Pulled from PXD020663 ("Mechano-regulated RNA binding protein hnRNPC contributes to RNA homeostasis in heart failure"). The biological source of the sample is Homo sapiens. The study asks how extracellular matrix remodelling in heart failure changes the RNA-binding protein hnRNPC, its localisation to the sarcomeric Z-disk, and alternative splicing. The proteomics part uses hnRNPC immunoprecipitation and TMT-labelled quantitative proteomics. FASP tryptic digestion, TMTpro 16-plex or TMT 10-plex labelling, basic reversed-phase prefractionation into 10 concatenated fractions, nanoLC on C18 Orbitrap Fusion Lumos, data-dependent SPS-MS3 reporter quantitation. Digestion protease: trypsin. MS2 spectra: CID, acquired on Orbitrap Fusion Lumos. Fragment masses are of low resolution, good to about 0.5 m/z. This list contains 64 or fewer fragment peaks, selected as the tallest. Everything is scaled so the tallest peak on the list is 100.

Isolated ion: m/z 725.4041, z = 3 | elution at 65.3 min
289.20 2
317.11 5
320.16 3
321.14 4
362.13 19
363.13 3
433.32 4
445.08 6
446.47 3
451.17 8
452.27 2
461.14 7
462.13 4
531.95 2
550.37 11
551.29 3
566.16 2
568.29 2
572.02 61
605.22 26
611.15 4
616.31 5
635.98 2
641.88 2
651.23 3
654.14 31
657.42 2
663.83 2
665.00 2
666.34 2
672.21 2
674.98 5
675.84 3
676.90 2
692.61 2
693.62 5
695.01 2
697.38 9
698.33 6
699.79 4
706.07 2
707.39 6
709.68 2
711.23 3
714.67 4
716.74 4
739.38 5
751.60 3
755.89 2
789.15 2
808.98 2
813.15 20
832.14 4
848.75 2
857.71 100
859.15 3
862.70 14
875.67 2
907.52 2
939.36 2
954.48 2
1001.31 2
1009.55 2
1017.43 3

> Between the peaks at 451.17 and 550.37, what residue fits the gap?
The difference is 99.20, which corresponds to valine (V), residue mass 99.07.

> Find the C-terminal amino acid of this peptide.
K, lysine.

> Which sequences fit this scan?
DVFVPDDK[TMTpro]QEFVK[TMTpro] (confidence 99%)

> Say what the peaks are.
857.71	y9 2+
572.02	y9 3+
654.14	y11 3+
605.22	y10 3+
813.15	b11 2+
362.13	b3
862.70	b12 2+
550.37	y2
697.38	y3
451.17	y1
461.14	b4
739.38	b10 2+
674.98	b9 2+
551.29	y2 isotope
363.13	b3 isotope
751.60	y7 2+
452.27	y1 isotope

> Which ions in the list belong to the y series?
y1, y2, y3, y7, y9, y10 and y11.